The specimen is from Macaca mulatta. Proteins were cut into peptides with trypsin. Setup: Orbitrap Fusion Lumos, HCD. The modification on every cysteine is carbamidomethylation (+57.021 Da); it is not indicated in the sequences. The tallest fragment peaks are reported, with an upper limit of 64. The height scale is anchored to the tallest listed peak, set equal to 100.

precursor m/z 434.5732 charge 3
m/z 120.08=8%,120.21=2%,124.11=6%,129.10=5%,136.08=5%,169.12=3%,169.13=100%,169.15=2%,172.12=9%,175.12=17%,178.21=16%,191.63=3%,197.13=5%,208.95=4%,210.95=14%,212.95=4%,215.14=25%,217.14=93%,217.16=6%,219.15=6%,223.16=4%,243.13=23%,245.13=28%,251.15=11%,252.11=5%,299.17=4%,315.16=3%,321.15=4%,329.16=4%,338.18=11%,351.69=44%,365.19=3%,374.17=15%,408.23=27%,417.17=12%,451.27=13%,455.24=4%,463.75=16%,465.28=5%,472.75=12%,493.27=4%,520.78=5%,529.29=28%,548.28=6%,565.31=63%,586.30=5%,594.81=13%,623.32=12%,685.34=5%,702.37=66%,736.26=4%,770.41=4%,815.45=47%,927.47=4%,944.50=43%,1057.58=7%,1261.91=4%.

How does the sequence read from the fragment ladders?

From precursor m/z 434.5732 and charge 3+, the neutral mass comes to 1300.698 Da.

y series (read from the C-terminus; start 19.018, water plus a proton):
y1 175.12: +156.10 = R
y2 338.18: +163.06 = Y
y3 451.27: +113.09 = L/I
y4 565.31: +114.04 = N
y5 702.37: +137.06 = H
y6 815.45: +113.08 = L/I
y7 944.50: +129.05 = E
y8 1057.58: +113.08 = L/I
From the end of the y ladder to the whole peptide (MH+): 244.13 = tentatively F + P, or L/I + M, order unknown

Partial sequence: [244.13]LELHNLYR. Any L could be I.

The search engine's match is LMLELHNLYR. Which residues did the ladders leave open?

LM weighs 244.125, for the gap of 244.13.
The peptide's calculated mass is 1300.696 Da.

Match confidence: high
Labelled peaks: 136.08 -> Imm-Y, 175.12 -> y(1), 215.14 -> int. LE-CO, 217.14 -> a(2), 223.16 -> int. LH-CO, 243.13 -> int. LE, 245.13 -> b(2), 251.15 -> int. LH, 252.11 -> int. HN, 321.15 -> y(2)-NH3, 338.18 -> y(2), 351.69 -> y(5)++, 365.19 -> int. LHN, 374.17 -> int. MLE, 408.23 -> y(6)++, 451.27 -> y(3), 463.75 -> y(7)-H2O++, 472.75 -> y(7)++, 520.78 -> y(8)-NH3++, 529.29 -> y(8)++, 548.28 -> y(4)-NH3, 565.31 -> y(4), 586.30 -> y(9)-NH3++, 594.81 -> y(9)++, 685.34 -> y(5)-NH3, 702.37 -> y(5), 815.45 -> y(6), 927.47 -> y(7)-NH3, 944.50 -> y(7), 1057.58 -> y(8)